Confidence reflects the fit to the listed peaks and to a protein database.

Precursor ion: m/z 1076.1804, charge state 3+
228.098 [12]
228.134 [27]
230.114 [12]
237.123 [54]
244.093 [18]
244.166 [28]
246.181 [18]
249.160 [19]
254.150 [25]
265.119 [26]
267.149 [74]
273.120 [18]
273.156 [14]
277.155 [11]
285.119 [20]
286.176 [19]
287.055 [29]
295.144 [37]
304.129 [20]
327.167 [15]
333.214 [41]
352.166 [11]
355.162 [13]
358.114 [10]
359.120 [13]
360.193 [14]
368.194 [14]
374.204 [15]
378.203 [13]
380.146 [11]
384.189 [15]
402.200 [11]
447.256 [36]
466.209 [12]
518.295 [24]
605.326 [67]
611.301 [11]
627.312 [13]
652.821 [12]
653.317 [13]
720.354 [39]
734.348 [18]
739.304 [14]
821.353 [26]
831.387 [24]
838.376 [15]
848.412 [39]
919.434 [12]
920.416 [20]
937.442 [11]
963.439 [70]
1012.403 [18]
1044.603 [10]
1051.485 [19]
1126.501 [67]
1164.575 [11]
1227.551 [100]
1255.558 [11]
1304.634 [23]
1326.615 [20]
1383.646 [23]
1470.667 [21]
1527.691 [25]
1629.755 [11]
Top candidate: FFGNTGDVVNLGTYLTGSGVTYDQDSANSVK
Certainty: 99%
Also possible: none close
Formula: C141H212N36O51; Share of listed intensity explained: 74%
Peaks accounted for: 228.134 = NL internal, 237.123 = TY-CO internal, 244.093 = DQ internal, 246.181 = y(2), 249.160 = YL-CO internal, 265.119 = TY internal, 267.149 = a(2), 273.120 = GNT internal, 277.155 = YL internal, 295.144 = b(2), 333.214 = y(3), 352.166 = b(3), 359.120 = DQD internal, 360.193 = TYL-H2O internal, 378.203 = TYL internal, 380.146 = TYD internal, 447.256 = y(4), 466.209 = b(4), 518.295 = y(5), 605.326 = y(6), 720.354 = y(7), 739.304 = b(7), 821.353 = b(8)-NH3, 831.387 = y(8)-NH3, 838.376 = b(8), 848.412 = y(8), 919.434 = b(9)-H2O, 920.416 = b(9)-NH3, 937.442 = b(9), 963.439 = y(9), 1051.485 = b(10), 1126.501 = y(10), 1164.575 = b(11), 1227.551 = y(11), 1304.634 = b(13)-H2O, 1326.615 = y(12), 1383.646 = y(13), 1470.667 = y(14), 1527.691 = y(15)

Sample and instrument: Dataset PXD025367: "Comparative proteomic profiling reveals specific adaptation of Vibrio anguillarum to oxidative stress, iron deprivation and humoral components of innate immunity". Sample: Vibrio anguillarum. Peptides were generated by digestion with trypsin. Instrument = Q Exactive; fragmentation = HCD.